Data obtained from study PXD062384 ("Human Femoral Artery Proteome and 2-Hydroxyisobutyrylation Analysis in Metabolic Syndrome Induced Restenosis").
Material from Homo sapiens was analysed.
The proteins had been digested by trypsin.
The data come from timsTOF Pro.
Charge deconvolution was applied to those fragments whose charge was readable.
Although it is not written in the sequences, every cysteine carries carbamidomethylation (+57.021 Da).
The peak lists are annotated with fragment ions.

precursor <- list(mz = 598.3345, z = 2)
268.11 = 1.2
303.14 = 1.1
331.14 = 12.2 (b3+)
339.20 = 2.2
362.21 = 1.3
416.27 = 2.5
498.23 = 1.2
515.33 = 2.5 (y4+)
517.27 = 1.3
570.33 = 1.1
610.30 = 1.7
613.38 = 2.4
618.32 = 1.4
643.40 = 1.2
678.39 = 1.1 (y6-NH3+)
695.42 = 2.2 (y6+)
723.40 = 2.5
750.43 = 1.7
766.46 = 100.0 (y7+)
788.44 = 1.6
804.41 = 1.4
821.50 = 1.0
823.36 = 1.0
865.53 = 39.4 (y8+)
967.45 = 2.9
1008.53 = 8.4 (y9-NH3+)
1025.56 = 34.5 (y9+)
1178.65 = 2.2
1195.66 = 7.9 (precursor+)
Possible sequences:
* GLCVAT[Dehydrated]PVQLR 85%
Mods: dehydration on T6 | Formula: C52H90N16O14S | Share of listed intensity explained: 86% | Bond coverage: 5 of 10 | Precursor neutral mass: 1194.654 Da | Order taken from the database: G1-L2, T6-P7, V8-R11